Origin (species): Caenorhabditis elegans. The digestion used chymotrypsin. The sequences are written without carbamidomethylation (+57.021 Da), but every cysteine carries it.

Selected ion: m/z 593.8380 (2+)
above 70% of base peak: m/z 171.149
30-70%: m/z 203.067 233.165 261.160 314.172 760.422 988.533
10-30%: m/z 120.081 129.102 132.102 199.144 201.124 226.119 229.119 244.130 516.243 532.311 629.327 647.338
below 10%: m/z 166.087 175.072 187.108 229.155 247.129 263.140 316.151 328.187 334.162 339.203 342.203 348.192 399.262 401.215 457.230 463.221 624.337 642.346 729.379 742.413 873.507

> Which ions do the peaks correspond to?
132.102,y1
532.311,y6
647.338,y7
760.422,y8
873.507,y9
988.533,y10
199.144,b2
314.172,b3
629.327,y7-H2O
742.413,y8-H2O
171.149,a2
201.124,int(DI-CO)
229.119,int(DI)
244.130,int(DK)
328.187,int(VDI)
342.203,int(DIL)
457.230,int(DILD)

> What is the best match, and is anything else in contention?
VVDILDKGSGAL (secure)

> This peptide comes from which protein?
MaoC-like domain-containing protein (maoc-1, Q19058), residues 103 to 114.

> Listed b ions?
b2 and b3.

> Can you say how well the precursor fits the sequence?
Error in ppm: +0.8 (calculated m/z 593.8375).